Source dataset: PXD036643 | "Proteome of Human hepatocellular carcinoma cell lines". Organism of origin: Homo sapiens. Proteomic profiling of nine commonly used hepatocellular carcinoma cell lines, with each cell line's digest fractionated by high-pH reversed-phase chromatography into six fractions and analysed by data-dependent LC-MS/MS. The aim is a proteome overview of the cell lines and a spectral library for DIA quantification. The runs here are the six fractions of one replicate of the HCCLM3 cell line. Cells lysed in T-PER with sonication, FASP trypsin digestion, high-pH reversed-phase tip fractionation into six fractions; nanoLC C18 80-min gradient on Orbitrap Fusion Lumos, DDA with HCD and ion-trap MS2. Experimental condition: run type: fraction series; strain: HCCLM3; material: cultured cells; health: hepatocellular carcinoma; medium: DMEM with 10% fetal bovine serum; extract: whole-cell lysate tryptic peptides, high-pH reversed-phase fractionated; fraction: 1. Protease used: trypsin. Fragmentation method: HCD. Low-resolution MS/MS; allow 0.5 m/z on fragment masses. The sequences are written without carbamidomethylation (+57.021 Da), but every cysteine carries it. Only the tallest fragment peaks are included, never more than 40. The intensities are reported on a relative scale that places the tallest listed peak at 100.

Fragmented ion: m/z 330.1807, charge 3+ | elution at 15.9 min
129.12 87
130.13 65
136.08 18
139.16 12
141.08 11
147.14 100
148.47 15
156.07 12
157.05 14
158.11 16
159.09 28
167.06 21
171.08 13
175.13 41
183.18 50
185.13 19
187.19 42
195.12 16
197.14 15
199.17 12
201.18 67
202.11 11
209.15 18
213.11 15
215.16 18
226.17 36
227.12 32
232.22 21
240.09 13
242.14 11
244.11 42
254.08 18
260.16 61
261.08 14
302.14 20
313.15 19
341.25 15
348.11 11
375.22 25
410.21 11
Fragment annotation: y1 147.14, y2 260.16, y3 375.22, b2 244.11, b3 341.25, y1-18 129.12, a3 313.15
Interpretation: KDPSSVDIK (confidence 0.95)
PTMs: none
Formula: C42H73N11O16
Monoisotopic mass: 987.5237 Da
Precursor mass error: -3.4 ppm
Matched intensity: 32%
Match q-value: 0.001
Protein match: Tyrosine-protein phosphatase non-receptor type 1 (PTPN1, P18031)
Position in protein: 239-247
Taxon: Homo sapiens
Observed mass: 987.520 Da
Order taken from the database: K1-D2, S4-V6